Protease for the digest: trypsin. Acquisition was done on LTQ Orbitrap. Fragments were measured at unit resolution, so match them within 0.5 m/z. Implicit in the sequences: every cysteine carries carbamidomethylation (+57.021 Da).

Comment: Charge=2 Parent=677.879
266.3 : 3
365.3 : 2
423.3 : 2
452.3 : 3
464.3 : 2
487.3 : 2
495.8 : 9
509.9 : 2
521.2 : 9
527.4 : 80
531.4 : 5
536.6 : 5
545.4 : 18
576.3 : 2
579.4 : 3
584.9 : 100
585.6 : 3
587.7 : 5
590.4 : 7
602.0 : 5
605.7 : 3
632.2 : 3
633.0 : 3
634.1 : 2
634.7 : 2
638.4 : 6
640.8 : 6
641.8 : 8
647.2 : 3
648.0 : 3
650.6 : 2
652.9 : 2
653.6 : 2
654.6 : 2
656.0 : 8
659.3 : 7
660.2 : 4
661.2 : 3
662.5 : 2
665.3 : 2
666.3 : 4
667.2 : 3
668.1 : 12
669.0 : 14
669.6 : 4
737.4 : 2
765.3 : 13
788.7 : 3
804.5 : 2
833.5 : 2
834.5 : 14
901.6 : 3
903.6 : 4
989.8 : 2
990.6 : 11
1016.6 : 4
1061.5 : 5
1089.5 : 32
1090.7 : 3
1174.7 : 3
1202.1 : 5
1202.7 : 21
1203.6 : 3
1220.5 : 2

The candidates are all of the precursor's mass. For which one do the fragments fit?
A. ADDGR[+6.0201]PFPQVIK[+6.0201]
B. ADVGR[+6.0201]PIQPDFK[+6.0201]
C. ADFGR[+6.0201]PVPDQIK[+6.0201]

A fits best. b and y ions matched in the spectrum: 15 for A, 4 for B and 8 for C.

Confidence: 99%
Marked peaks: 584.9 = y_10 2+, 527.4 = y_9 2+, 1089.5 = b_10, 1202.7 = b_11, 545.4 = b_10 2+, 834.5 = y_7, 669.0 = parent-H2O 2+, 765.3 = b_7, 990.6 = b_9, 495.8 = b_9 2+, 521.2 = b_5, 590.4 = y_5, 1061.5 = a_10, 1203.6 = b_11 M+1, 1174.7 = a_11, 1090.7 = b_10 M+1, 266.3 = y_2, 365.3 = y_3